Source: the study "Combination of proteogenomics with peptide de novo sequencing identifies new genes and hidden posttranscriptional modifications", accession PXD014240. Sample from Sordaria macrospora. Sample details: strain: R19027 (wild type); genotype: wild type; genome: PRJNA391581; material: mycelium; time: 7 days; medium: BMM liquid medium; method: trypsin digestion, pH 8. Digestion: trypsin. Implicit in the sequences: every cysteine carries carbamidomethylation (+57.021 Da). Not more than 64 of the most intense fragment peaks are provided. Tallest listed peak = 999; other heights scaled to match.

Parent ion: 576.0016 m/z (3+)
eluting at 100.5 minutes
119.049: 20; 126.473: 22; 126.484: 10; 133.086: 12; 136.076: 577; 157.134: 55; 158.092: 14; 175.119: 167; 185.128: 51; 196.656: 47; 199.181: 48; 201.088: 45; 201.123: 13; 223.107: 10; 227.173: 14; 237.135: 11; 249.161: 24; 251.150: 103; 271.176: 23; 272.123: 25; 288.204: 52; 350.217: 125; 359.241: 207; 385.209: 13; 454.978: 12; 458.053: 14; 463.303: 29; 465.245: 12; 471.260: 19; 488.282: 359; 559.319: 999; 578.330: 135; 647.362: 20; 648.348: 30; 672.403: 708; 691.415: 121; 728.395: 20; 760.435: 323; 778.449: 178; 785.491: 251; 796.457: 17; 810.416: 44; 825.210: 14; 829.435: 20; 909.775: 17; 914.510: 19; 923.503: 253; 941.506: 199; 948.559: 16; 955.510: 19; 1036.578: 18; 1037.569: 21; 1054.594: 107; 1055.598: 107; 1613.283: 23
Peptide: LHVLDLSYLLAEAIR
Confidence: 0.99
Could also be: -
Modified residues: none | Theoretical neutral mass: 1724.9825 Da | Bond coverage: 13 of 14 | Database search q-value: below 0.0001 | From protein: Ribose-phosphate pyrophosphokinase 1 (SMACR_01739, A0A8S9A267) | Measured neutral mass: 1724.983 Da | Residues whose order the peaks leave open: L1-H2
Marked peaks: 175.119 y1; 288.204 y2; 359.241 y3; 488.282 y4; 559.319 y5; 672.403 y6; 785.491 y7; 948.559 y8; 251.150 b2; 350.217 b3; 463.303 b4; 578.330 b5; 691.415 b6; 778.449 b7; 941.506 b8; 471.260 b8++; 1054.594 b9; 158.092 y1-NH3; 271.176 y2-NH3; 760.435 b7-H2O; 923.503 b8-H2O; 1036.578 b9-H2O; 157.134 LA-CO internal; 185.128 LA internal; 201.088 AE internal; 201.123 LS internal; 237.135 HV internal; 272.123 AEA internal; 385.209 LAEA internal; 465.245 HVLD internal; 136.076 immonium Y; 1055.598 b9 isotope